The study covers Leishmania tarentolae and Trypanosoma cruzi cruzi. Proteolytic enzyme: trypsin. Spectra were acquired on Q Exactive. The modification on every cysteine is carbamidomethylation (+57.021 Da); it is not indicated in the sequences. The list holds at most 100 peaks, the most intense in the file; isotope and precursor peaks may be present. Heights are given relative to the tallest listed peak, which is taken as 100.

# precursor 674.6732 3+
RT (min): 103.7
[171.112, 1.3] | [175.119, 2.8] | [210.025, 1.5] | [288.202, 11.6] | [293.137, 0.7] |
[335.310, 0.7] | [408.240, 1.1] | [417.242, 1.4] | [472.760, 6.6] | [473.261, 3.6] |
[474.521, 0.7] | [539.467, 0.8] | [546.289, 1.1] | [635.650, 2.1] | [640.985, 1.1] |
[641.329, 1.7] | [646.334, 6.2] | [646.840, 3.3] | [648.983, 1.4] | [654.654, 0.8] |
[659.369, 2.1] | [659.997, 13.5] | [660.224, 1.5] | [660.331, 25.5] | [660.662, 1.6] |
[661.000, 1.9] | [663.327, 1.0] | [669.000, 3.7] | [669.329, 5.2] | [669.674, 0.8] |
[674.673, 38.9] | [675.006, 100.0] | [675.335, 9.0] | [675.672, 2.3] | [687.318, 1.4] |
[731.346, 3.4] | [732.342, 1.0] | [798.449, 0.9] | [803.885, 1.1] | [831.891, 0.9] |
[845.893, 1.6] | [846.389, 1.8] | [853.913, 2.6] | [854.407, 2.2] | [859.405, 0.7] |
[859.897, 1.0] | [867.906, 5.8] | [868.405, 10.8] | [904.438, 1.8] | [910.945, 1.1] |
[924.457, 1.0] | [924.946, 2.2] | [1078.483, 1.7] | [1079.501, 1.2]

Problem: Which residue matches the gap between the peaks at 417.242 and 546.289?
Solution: Taking the difference yields 129.047, in agreement with glutamate (E), residue mass 129.043.

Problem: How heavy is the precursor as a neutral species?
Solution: First m/z − 1.00728, then × 3: 2020.998 Da.

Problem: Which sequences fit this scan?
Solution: TPFRNDFAEERLEELR
How sure: 99%

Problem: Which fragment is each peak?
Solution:
171.112 a2
175.119 y1
288.202 y2
408.240 y6^2
417.242 y3
472.760 y7^2
473.261 y7^2 13C
546.289 y4
640.985 y15^3
646.334 y10^2
646.840 y10^2 13C
659.369 y5
669.000 precursor-NH3^3
669.329 precursor-NH3^3 13C
674.673 precursor^3
731.346 b6
798.449 y6-NH3
867.906 b14^2
868.405 b14^2 13C
924.457 b15^2
1078.483 b9